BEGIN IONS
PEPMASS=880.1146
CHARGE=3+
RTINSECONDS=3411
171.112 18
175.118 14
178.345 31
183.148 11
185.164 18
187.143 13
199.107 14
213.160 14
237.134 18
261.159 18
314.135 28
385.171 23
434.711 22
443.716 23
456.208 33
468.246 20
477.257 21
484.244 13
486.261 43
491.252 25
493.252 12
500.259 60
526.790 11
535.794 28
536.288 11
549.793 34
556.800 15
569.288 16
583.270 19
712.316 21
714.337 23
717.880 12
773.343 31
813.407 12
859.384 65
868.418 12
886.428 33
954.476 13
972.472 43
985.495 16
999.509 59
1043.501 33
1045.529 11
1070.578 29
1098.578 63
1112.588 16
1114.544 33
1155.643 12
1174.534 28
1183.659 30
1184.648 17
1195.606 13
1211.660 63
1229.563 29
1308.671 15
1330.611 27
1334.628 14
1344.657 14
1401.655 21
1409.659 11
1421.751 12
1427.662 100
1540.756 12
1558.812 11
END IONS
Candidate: EKRDEDLLVLPTDAAIFEDSSFK
Confidence: secure
PTMs: none | Elemental formula: C117H184N28O41 | Backbone bonds with an ion: 14 of 22 | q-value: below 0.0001 | Neutral mass: 2637.322 Da
Peak assignments: 171.112 int(PT-CO) | 185.164 int(LV-CO) | 199.107 int(PT) | 213.160 int(LV) | 261.159 int(IF) | 314.135 int(PTD) | 385.171 int(PTDA) | 434.711 b7-H2O++ | 443.716 b7++ | 456.208 int(PTDAA) | 468.246 y4 | 491.252 b8-H2O++ | 500.259 b8++ | 549.793 b9++ | 569.288 int(PTDAAI) | 583.270 y5 | 712.316 y6 | 714.337 y13++ | 773.343 b6 | 859.384 y7 | 868.418 b7-H2O | 886.428 b7 | 972.472 y8 | 999.509 b8 | 1043.501 y9 | 1070.578 a9 | 1098.578 b9 | 1114.544 y10 | 1183.659 a10 | 1211.660 b10 | 1229.563 y11 | 1330.611 y12 | 1409.659 y13-H2O | 1427.662 y13 | 1540.756 y14

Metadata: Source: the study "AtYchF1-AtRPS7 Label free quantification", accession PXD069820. The sample under study is from Arabidopsis thaliana. Label-free proteomics of Arabidopsis seedlings overexpressing AtYchF1 or AtRPS7 in their respective knockdown mutant backgrounds. Lines expressing interaction-deficient mutant forms are included to assess the functional significance of the YchF1–RPS7 interaction, with Columbia wild type as a control. Conditions of this sample: material: whole seedlings; time: 11 days old. For digestion, trypsin was used. MS/MS on Orbitrap Fusion Lumos, fragmentation by HCD.